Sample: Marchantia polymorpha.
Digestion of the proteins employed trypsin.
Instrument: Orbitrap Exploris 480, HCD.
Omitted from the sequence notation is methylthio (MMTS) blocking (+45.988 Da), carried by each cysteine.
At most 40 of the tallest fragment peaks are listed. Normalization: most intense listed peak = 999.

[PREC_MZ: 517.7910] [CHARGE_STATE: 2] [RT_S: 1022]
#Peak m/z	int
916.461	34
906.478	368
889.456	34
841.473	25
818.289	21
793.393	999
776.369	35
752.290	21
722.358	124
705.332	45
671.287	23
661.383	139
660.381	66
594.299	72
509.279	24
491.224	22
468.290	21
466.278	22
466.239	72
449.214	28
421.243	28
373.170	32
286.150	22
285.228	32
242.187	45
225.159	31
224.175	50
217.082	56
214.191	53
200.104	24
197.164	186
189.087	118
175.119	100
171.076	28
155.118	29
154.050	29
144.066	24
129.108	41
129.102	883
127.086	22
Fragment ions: y(1) +R (175.119) | y(3) +YQ (466.239) | y(4) +Q (594.299) | y(5) +Q (722.358) | y(6) +A (793.393) | y(7) +I (906.478) | b(2) +KI (242.187) | y(2)-NH3 (286.150) | y(3)-NH3 (449.214) | y(5)-NH3 (705.332) | y(6)-NH3 (776.369) | y(7)-NH3 (889.456) | b(2)-H2O (224.175) | b(2)-NH3 (225.159) | a(2) (214.191) | a(3) (285.228) | p-NH3²⁺ (509.279) | internal-AQ (200.104) | internal-AQQY (491.224)
Call: KIAQQYQR
Confidence in the match: 0.99
Mods: none
Chemical formula: C45H75N15O13
Calculated mass: 1033.5669 Da
Precursor mass error: +0.5 ppm
Stretches of unproven order: Y6-Q7